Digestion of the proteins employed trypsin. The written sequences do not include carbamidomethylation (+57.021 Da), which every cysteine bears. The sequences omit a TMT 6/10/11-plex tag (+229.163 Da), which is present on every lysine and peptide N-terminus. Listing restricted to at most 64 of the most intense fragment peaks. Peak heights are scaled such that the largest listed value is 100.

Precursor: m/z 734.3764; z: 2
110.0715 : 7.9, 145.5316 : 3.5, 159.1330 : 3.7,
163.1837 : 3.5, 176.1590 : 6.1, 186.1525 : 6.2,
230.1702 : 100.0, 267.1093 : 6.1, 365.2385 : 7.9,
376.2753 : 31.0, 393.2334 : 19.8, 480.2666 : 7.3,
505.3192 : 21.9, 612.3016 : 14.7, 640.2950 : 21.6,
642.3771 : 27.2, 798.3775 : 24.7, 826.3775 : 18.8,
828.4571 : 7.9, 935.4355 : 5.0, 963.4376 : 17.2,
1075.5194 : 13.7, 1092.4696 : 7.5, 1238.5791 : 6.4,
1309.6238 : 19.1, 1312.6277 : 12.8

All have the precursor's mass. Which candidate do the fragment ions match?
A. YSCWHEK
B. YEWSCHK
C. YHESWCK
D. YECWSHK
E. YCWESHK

Answer: A, YSCWHEK.

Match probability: 99%
Annotation: 110.0715 is imm H; 230.1702 is cleaved tag; 267.1093 is int(HE); 365.2385 is a1; 376.2753 is y1; 393.2334 is b1; 480.2666 is b2; 505.3192 is y2; 612.3016 is a3; 640.2950 is b3; 642.3771 is y3; 798.3775 is a4; 826.3775 is b4; 828.4571 is y4; 935.4355 is a5; 963.4376 is b5; 1075.5194 is y6; 1092.4696 is b6